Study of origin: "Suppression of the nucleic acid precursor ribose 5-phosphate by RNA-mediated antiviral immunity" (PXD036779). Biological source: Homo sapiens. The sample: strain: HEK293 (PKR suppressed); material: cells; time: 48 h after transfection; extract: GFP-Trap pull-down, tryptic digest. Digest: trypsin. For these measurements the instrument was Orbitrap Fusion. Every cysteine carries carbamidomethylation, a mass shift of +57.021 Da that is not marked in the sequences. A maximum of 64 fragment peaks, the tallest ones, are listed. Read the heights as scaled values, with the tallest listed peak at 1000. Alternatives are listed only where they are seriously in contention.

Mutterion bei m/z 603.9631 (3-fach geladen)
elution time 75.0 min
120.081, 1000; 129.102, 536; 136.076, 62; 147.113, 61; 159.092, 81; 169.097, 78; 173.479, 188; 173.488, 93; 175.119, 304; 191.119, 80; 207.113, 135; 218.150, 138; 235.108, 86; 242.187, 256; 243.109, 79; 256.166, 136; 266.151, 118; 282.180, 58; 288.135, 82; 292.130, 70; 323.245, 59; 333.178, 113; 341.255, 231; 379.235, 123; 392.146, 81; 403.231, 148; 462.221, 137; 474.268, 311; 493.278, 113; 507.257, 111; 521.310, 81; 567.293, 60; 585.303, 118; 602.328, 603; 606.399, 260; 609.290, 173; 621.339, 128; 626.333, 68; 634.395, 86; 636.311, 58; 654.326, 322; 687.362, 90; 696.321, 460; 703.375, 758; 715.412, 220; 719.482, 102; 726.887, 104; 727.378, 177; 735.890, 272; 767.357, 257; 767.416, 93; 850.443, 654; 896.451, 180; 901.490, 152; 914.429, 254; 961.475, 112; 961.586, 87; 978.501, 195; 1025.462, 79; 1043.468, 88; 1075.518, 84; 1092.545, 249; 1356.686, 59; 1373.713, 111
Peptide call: SKGYAFIEFASFEDAK, probability 99%
Elemental formula: C85H120N18O26 | Monoisotopic mass: 1808.8621 Da | Matched intensity: 37% | Backbone bonds with an ion: 11 of 15 | Protein: Nucleolin (NCL, P19338) | Protein's organism: Homo sapiens | Order taken from the database: S1-A5
Interpreted peaks: F immonium at 120.081, y1-H2O at 129.102, y6 at 696.321, b6 at 654.326, y7 at 767.357, y8 at 914.429, b8 at 896.451, y5 at 609.290, y2 at 218.150, y4 at 462.221, y3 at 333.178, b5 at 507.257, b7 at 767.416, y9 at 1043.468, internal FED at 392.146, y9-H2O at 1025.462, internal GYA at 292.130, a6 at 626.333, Y immonium at 136.076, y1 at 147.113, b6-H2O at 636.311